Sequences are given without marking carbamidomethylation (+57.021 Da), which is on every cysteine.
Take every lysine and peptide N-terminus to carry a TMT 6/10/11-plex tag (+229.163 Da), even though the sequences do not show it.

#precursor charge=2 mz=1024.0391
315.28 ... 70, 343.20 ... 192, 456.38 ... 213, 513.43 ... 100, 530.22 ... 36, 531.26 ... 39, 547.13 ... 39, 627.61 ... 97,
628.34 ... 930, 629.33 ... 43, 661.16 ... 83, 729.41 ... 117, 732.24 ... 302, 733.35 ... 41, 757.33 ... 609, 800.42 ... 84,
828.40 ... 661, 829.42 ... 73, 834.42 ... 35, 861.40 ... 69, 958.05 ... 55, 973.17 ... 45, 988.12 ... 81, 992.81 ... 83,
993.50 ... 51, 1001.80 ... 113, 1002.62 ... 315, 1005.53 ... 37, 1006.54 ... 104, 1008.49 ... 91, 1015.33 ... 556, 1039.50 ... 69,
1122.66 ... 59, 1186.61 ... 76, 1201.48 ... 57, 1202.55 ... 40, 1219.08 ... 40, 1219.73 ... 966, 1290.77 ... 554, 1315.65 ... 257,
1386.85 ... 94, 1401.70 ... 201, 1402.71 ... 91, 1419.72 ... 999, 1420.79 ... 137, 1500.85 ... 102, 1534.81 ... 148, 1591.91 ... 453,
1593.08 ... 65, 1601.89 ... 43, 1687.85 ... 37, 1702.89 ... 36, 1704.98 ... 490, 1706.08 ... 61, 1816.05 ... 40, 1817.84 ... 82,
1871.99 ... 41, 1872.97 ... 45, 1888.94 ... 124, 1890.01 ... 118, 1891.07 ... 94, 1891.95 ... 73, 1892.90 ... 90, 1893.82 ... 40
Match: LLGDEAPNFEANTTIGR
Certainty: secure, 99%
Modifications: only the fixed ones | Elemental formula: C86[13C]4H144N23[15N]O30 | Mass error: +2.5 ppm | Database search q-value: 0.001 | Precursor neutral mass: 2046.064 Da | Termini: one end was not made by the enzyme | Order not fixed by the main ion series: G16-R17
Fragment annotation: {"547.13": "y5", "661.16": "y6", "732.24": "y7", "861.40": "y8", "1008.49": "y9", "1122.66": "y10", "1219.73": "y11", "1290.77": "y12", "1419.72": "y13", "1534.81": "y14", "1591.91": "y15", "1704.98": "y16", "343.20": "b1", "456.38": "b2", "513.43": "b3", "628.34": "b4", "757.33": "b5", "828.40": "b6", "1039.50": "b8", "1186.61": "b9", "1315.65": "b10", "1386.85": "b11", "1500.85": "b12", "1601.89": "b13", "1702.89": "b14", "1816.05": "b15", "530.22": "y5-NH3", "1201.48": "y11-H2O", "1401.70": "y13-H2O", "1687.85": "y16-NH3", "315.28": "a1", "729.41": "a5", "800.42": "a6", "1015.33": "prec-H2O++", "629.33": "b4 13C", "733.35": "y7 13C", "829.42": "b6 13C", "1402.71": "y13-H2O 13C", "1420.79": "y13 13C", "1593.08": "y15 13C", "1706.08": "y16 13C"}

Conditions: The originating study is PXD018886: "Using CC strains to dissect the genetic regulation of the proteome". In terms of species, the sample is from Mus musculus. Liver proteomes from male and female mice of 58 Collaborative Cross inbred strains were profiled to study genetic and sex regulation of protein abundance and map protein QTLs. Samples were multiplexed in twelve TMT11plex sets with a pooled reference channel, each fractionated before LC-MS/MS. Conditions of this sample: material: liver; strain: Collaborative Cross inbred strains (mixed); mixed: 10 Collaborative Cross mice of both sexes plus pooled reference channel. Digestion was done with trypsin. Instrument = Orbitrap Fusion Lumos; fragmentation = CID. Fragment tolerance: 0.5 m/z.